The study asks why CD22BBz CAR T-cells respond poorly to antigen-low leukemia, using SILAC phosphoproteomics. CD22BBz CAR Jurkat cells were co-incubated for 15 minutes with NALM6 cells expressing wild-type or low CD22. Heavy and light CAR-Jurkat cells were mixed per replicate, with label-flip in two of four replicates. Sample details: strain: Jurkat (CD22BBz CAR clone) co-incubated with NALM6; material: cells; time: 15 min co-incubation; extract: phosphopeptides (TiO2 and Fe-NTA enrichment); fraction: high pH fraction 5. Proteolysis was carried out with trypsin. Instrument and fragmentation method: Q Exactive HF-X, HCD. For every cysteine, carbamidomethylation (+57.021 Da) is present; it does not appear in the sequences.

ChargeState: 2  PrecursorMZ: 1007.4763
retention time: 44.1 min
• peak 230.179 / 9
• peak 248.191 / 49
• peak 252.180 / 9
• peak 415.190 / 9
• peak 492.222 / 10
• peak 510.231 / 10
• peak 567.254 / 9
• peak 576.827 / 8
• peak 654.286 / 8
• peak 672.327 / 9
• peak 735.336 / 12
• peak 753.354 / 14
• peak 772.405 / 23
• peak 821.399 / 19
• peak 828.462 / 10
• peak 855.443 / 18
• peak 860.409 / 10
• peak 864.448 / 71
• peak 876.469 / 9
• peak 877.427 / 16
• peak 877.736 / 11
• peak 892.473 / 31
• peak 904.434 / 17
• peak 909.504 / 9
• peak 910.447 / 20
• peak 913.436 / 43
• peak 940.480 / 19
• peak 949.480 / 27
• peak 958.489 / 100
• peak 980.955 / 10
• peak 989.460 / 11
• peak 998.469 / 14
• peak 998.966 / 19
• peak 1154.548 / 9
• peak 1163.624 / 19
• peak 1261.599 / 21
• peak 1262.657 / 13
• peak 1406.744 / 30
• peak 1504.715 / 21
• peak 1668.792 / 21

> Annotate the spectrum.
230.179: y2-H2O; 248.191: y2; 415.190: y3; 492.222: b5-H2O; 510.231: b5; 567.254: b6; 654.286: b7; 672.327: y6; 735.336: b8-H2O; 753.354: b8; 772.405: y16-H3PO4++; 821.399: y16++; 860.409: y8; 864.448: y18-H3PO4++; 876.469: y9-H3PO4; 904.434: y18-H2O++; 913.436: y18++; 958.489: prec-H3PO4++; 998.469: prec-H2O++; 998.966: prec-NH3++; 1154.548: b12; 1163.624: y12-H3PO4; 1261.599: y12; 1406.744: y15-H3PO4; 1504.715: y15; 1668.792: b18-H3PO4

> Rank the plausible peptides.
STPSHGSVSSLNSTGSLS[+79.9663]PK[+4.0251]
Confidence: 0.99

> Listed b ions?
b5, b6, b7, b8 and b12.

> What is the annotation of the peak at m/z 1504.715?
You are looking at y15 at m/z 1504.715, which corresponds to the last 15 residues (GSVSSLNSTGSLSPK), charge 1+.

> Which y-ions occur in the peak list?
y2, y3, y6, y8, y12, y15, y16 and y18.

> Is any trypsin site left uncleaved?
Zero missed sites.